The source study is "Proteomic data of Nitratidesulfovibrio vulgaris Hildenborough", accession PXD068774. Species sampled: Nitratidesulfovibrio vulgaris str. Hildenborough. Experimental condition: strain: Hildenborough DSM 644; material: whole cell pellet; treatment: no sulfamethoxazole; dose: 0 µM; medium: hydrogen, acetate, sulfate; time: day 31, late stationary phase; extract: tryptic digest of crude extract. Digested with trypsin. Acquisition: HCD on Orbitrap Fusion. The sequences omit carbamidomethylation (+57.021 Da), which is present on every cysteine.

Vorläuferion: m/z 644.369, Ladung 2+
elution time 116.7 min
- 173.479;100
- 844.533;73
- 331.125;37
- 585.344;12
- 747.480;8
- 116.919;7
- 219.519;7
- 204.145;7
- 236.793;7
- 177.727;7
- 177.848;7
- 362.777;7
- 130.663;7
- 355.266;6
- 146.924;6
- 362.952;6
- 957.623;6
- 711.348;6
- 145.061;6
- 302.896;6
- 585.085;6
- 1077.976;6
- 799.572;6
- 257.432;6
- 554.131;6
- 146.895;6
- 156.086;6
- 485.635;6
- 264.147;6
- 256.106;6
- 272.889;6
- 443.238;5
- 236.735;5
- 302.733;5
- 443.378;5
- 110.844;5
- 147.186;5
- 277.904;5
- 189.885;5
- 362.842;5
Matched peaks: y7 at 747.480, y8 at 844.533, y9 at 957.623, b2 at 145.061, b4 at 331.125, int(PFLGGL) at 585.344
Ranking:
#1 SGADIPFLGGLIK [probable]
Elemental formula: C60H98N14O17
Explained intensity: 32%
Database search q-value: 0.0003
Protein: Formate dehydrogenase, alpha subunit, selenocysteine-containing (fdnG-1, Q72EJ1)
Protein's organism: Nitratidesulfovibrio vulgaris